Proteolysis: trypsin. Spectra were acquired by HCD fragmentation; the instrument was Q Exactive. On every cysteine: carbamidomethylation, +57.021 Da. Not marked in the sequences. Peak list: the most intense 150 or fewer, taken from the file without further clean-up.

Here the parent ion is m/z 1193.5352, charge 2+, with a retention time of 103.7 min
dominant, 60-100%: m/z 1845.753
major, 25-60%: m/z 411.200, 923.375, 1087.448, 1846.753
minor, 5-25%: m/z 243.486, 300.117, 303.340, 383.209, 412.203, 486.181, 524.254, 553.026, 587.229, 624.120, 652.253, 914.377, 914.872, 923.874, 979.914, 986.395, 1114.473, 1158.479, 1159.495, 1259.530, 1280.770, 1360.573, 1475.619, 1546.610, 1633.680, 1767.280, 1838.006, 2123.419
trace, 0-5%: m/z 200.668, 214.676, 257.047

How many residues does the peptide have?
21 residues.

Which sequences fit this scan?
QWLIPDSADTTATSTNCAYDR [0.99]

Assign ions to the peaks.
300.117 -> internal PDS, 411.200 -> b3-NH3+, 412.203 -> b3-NH3+ iso1, 486.181 -> internal PDSAD, 524.254 -> y4+, 587.229 -> internal PDSADT, 914.377 -> y17-H2O++, 914.872 -> y17-H2O++ iso1, 923.375 -> y17++, 923.874 -> y17++ iso1, 979.914 -> y18++, 986.395 -> y8+, 1087.448 -> y9+, 1158.479 -> y10+, 1259.530 -> y11+, 1360.573 -> y12+, 1475.619 -> y13+, 1633.680 -> y15+, 1845.753 -> y17+, 1846.753 -> y17+ iso1

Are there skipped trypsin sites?
The peptide contains none.

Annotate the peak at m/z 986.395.
At m/z 986.395 the ion is y8+, which denotes the last 8 residues (STNCAYDR), charge 1+.

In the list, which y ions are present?
y4, y8, y9, y10, y11, y12, y13, y15, y17 and y18.